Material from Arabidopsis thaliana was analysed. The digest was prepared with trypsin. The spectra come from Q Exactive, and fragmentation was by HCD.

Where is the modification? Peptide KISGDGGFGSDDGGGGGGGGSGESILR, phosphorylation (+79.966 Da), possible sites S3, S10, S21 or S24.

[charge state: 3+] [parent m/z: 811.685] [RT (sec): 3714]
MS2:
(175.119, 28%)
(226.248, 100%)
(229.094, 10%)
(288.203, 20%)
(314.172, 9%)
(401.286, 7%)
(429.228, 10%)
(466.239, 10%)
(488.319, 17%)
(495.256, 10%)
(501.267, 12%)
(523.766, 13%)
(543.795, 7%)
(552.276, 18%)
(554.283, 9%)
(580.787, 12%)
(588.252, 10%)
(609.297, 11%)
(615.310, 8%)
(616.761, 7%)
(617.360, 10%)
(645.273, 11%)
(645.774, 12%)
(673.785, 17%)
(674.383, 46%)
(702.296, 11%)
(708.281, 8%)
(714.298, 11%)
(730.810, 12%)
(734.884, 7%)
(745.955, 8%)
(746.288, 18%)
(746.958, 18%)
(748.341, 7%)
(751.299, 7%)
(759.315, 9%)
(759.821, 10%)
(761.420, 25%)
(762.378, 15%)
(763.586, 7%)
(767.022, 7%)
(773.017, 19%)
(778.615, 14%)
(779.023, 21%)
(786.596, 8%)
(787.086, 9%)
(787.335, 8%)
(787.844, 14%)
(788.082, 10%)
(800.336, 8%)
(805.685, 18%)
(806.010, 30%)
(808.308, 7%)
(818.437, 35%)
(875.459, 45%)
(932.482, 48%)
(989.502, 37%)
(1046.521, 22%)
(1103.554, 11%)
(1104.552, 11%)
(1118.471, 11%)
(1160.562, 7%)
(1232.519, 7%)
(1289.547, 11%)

Modified at S10: KISGDGGFGS(ph)DDGGGGGGGGSGESILR. A fit to b5 at 501.267, b7 at 615.310 and b8 at 762.378 is obtained with S10 and not with S3. The evidence from y9 at 875.459, y10 at 932.482 and y11 at 989.502 fits S10 and not S21. The site that agrees with y6 at 674.383, y9 at 875.459 and y10 at 932.482 is S10 and not S24.

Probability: 99%
Annotated peaks: y1 +R 175.119, y2 +L 288.203, y3 +I 401.286, y4 +S 488.319, y5 +E 617.360, y6 +G 674.383, y7 +S 761.420, y8 +G 818.437, y9 +G 875.459, y10 +G 932.482, y11 +G 989.502, y11++ 495.256, y12 +G 1046.521, y12++ 523.766, y13 +G 1103.554, y13++ 552.276, y14 +G 1160.562, y14++ 580.787, y15++ +G 609.297, b5 501.267, b7 +GG 615.310, b8 +F 762.378, b19++ 808.308, y9-H2O++ 429.228, b12-H3PO4 1118.471, b13-H3PO4++ 588.252, b14-H3PO4 1232.519, b14-H3PO4++ 616.761, b15-H3PO4 1289.547, b15-H3PO4++ 645.273, b16-H3PO4++ 673.785, b17-H3PO4++ 702.296, b18-H3PO4++ 730.810, b19-H3PO4++ 759.315, precursor-H3PO4+++ 779.023, precursor-H2O+++ 805.685, precursor-NH3+++ 806.010, internal GGGG 229.094, b15-H3PO4++ isotope 645.774, b19-H3PO4++ isotope 759.821, y13 isotope 1104.552